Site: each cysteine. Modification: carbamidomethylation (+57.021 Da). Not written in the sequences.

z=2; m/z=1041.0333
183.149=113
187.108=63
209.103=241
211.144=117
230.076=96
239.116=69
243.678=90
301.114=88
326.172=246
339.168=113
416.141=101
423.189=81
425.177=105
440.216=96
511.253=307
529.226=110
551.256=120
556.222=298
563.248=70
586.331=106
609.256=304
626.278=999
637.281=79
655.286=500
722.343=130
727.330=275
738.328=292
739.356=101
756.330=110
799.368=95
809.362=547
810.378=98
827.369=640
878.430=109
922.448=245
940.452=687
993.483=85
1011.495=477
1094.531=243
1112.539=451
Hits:
1. AHTDMVTAIATPIDNADIIV	strong, 90%
Modified residues: none | Theoretical neutral mass: 2080.0511 Da | Error: +0.5 ppm | Bond coverage: 9 of 19 | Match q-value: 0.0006 | Organism: Arabidopsis thaliana | Precursor neutral mass: 2080.052 Da | Stretches of unproven order: A1-H2, T3-D4, P12-V20
Assigned peaks:
183.149=113 = int PI-CO
187.108=63 = unknown
209.103=241 = b2
211.144=117 = int PI
230.076=96 = int DN
239.116=69 = unknown
243.678=90 = unknown
301.114=88 = int DNA
326.172=246 = int PID
339.168=113 = unknown
416.141=101 = int DNAD
423.189=81 = unknown
425.177=105 = b4
440.216=96 = int PIDN
511.253=307 = int PIDNA
529.226=110 = unknown
551.256=120 = unknown
556.222=298 = b5
563.248=70 = unknown
586.331=106 = unknown
609.256=304 = unknown
626.278=999 = int PIDNAD
637.281=79 = b6-H2O
655.286=500 = b6
722.343=130 = unknown
727.330=275 = unknown
738.328=292 = b7-H2O
739.356=101 = unknown
756.330=110 = b7
799.368=95 = unknown
809.362=547 = b8-H2O
810.378=98 = unknown
827.369=640 = b8
878.430=109 = unknown
922.448=245 = b9-H2O
940.452=687 = b9
993.483=85 = b10-H2O
1011.495=477 = b10
1094.531=243 = b11-H2O
1112.539=451 = b11

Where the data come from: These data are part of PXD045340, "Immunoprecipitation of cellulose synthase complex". The biological source of the sample is Arabidopsis thaliana. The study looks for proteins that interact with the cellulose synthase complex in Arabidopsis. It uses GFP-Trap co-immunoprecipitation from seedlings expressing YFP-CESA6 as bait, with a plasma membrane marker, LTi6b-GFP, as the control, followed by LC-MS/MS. Experimental condition: material: seedlings; genotype: expressing LTi6b-GFP; treatment: control bait LTi6b-GFP; time: 10 days old; extract: GFP-Trap immunoprecipitation, on-bead trypsin digest. Proteins were proteolysed with trypsin. The instrument was Q Exactive, and the fragmentation method was HCD.